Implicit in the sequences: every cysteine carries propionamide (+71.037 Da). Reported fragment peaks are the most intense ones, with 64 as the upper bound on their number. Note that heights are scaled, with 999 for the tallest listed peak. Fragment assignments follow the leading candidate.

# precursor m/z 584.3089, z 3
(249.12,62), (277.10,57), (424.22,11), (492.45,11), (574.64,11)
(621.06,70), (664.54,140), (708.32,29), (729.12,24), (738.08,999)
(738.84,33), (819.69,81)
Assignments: [(621.06, "y12²⁺"), (664.54, "y13²⁺"), (738.08, "y14²⁺"), (819.69, "y15²⁺"), (277.10, "b2"), (424.22, "b3"), (729.12, "y14-H2O²⁺"), (249.12, "a2")]
Putative peptide: LYFSGAIEVAPDKQGR (90%)
Modified residues: none
Chemical formula: C79H123N21O24
Calculated monoisotopic mass: 1749.9050 Da
Intensity explained: 95%
Cleavages seen: 4 of 15
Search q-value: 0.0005
Neutral mass: 1749.905 Da
Residues the ladder does not order: G5-R16

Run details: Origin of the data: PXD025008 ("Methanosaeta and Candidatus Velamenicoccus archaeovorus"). Protease: trypsin. Instrument: LTQ Orbitrap Velos, CID. Low-resolution MS/MS; allow 0.5 m/z on fragment masses.